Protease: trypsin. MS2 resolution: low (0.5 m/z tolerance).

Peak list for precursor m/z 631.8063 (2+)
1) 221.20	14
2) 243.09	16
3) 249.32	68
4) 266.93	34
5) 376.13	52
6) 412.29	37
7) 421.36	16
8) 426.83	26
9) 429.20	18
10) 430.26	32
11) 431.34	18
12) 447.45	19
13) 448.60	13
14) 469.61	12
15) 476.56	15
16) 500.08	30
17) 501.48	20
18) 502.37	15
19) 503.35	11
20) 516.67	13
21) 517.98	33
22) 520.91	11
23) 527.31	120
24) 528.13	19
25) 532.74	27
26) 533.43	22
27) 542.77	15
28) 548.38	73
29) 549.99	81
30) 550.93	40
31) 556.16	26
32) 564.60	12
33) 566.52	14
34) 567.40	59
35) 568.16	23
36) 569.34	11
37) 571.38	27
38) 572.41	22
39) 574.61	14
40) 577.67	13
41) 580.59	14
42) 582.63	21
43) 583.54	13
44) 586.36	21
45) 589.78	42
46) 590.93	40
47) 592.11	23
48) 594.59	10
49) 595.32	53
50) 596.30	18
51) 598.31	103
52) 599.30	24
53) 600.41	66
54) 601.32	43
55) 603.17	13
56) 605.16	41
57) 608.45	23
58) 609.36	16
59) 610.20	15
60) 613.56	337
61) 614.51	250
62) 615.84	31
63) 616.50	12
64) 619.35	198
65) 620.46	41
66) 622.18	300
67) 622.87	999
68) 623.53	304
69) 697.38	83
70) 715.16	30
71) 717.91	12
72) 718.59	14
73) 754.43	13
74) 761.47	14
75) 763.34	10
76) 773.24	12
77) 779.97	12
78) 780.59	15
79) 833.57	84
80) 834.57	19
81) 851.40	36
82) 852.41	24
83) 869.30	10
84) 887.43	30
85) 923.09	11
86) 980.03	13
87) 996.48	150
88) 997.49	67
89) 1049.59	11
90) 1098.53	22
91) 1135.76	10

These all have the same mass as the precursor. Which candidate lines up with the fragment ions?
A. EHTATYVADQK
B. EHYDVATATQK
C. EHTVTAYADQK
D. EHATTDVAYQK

Choose B, EHYDVATATQK. The b and y ion matches total 5 for A, 12 for B, 5 for C and 6 for D.

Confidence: 99%
Ions assigned: 266.93 -> b2+, 376.13 -> y3+, 412.29 -> b3-H2O+, 527.31 -> b4-H2O+, 528.13 -> b4-H2O+ M+1, 548.38 -> y5+, 549.99 -> b10-H2O++, 567.40 -> y10++, 619.35 -> y6+, 620.46 -> y6+ M+1, 622.87 -> precursor-H2O++, 697.38 -> b6-H2O+, 715.16 -> b6+, 833.57 -> y8+, 834.57 -> y8+ M+1, 887.43 -> b8+, 996.48 -> y9+, 997.49 -> y9+ M+1, 1098.53 -> b10-H2O+